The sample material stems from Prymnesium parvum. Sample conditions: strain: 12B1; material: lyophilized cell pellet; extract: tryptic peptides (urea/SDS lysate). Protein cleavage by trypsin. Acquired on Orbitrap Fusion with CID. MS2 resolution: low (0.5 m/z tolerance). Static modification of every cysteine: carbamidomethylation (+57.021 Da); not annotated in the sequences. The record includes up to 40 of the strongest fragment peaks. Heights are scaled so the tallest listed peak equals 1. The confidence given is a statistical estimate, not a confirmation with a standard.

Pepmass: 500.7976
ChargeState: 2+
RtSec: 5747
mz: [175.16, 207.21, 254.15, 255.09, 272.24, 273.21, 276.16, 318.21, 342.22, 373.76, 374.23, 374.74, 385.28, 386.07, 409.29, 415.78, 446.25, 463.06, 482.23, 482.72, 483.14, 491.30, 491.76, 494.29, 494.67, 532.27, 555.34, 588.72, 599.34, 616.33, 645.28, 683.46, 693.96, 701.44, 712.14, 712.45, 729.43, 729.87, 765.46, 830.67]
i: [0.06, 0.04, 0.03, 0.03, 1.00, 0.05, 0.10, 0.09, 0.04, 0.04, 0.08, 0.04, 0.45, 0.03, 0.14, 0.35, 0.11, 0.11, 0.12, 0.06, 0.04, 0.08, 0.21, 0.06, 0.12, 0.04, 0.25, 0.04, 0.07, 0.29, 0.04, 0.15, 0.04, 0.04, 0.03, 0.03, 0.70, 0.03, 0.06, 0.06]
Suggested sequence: GLFQGLLPR (prob. 50%); else GLFQGLIPR (prob. 50%)
Precursor neutral mass: 999.581 Da
Matched peaks (first sequence): y1 (175.16) | y2 (272.24) | y3 (385.28) | y5 (555.34) | y6 (683.46) | y6++ (342.22) | y7++ (415.78) | b3 (318.21) | b4 (446.25) | b6 (616.33) | b7 (729.43) | y2-H2O (254.15) | b6-NH3 (599.34) | b7-NH3 (712.45) | a7 (701.44) | parent-H2O++ (491.76)